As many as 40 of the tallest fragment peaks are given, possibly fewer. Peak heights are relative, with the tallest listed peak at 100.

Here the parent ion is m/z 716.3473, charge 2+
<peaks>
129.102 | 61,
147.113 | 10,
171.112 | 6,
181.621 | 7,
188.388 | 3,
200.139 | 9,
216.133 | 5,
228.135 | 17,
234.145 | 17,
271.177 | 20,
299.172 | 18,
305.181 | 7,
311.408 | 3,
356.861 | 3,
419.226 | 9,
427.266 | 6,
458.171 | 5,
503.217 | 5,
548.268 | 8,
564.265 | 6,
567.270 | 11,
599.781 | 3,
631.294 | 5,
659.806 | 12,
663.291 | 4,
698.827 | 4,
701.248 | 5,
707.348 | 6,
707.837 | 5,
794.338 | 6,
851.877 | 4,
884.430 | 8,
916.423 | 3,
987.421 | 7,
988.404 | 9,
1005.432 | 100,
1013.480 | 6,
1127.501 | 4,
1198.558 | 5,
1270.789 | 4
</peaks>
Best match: LGGAKPNMDENASK
Match probability: 0.99
Explained intensity: 92% | Order taken from the database: P6-N7
Explained peaks:
147.113 y1
234.145 y2
305.181 y3
419.226 y4
548.268 y5
663.291 y6
794.338 y7
1005.432 y9
503.217 y9++
567.270 y10++
631.294 y12++
659.806 y13++
171.112 b2
228.135 b3
299.172 b4
427.266 b5
884.430 b9
1013.480 b10
1127.501 b11
564.265 b11++
1198.558 b12
599.781 b12++
129.102 y1-H2O
216.133 y2-H2O
987.421 y9-H2O
988.404 y9-NH3
200.139 a3
271.177 a4
707.348 precursor-H2O++
707.837 precursor-NH3++
458.171 internal PNMD

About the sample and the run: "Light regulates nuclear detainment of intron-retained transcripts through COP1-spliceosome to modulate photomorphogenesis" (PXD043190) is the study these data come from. The sample is from Arabidopsis thaliana. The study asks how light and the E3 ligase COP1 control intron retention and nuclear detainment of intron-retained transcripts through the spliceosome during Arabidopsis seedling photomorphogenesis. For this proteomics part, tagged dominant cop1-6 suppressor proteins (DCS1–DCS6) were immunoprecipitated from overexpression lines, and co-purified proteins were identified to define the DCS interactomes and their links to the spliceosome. Experimental condition: genotype: DCS1 overexpression (YFP tag); treatment: immunoprecipitation bait DCS1 (YFP tag). Protein cleavage by trypsin. Mass spectrometer Orbitrap Fusion, fragmentation HCD.